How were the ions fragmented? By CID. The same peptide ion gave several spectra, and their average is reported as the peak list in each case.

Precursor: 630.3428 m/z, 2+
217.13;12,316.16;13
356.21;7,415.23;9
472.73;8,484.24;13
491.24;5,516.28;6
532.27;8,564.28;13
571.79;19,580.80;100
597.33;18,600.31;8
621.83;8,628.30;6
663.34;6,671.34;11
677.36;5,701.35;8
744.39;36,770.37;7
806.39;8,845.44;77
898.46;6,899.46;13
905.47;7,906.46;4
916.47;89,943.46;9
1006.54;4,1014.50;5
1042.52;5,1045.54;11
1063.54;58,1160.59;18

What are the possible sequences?
VPFATFLEHAK, very high, 99%

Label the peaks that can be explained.
y4+: 484.24
y5+: 597.33
y6+: 744.39
y7+: 845.44
y8+: 916.47
y9+: 1063.54
y9++: 532.27
y10+: 1160.59
y10++: 580.80
b4+: 415.23
b5+: 516.28
b6+: 663.34
b8+: 905.47
b9+: 1042.52
y8-H2O+: 898.46
y8-NH3+: 899.46
y9-H2O+: 1045.54
y10-H2O++: 571.79
precursor-NH3++: 621.83
int PFA: 316.16
int TFLE: 491.24
int PFATF: 564.28
int PFATFL: 677.36
b8+ isotope: 906.46